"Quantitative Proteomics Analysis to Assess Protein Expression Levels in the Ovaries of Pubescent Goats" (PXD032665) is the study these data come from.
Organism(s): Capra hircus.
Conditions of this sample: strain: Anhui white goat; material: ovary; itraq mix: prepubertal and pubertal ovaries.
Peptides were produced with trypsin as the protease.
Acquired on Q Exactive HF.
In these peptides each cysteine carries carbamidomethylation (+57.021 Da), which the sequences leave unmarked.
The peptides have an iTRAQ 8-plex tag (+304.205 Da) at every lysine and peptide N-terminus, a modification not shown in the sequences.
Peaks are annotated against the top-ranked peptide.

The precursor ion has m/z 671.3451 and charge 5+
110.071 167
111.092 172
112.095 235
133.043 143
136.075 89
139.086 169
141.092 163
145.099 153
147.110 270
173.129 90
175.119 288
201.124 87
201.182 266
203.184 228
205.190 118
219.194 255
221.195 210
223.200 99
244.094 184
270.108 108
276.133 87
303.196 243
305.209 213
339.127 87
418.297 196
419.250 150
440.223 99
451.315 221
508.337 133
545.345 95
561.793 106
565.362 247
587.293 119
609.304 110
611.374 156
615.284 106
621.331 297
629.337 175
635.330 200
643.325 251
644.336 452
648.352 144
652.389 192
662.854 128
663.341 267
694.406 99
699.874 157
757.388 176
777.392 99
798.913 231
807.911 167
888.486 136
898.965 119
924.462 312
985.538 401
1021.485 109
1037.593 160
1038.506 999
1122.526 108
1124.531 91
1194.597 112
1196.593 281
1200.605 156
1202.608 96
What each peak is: Imm-H 110.071; Imm-C(cam) 133.043; Imm-Y 136.075; cleaved tag 305.209; y1 451.315; y2 508.337; b8(2+) 561.793; y3 565.362; b9(2+) 643.325; y4 652.389; b10(2+) 699.874; b11(2+) 757.388; b12-H2O(2+) 798.913; b12(2+) 807.911; b14-H2O(2+) 898.965
Peptide candidates:
1. TNHIGHTGYLN[+0.9840]TVTVSPDGSLCASGGK - strong, 85%
Modified residues: deamidation on N11; Chemical formula: C129[13C]14H230N40[15N]2O48S; Monoisotopic mass: 3351.6979 Da; Error: -2.6 ppm; Explained intensity: 22%; Observed mass: 3351.689 Da; Order taken from the database: T1-G8, V13-A23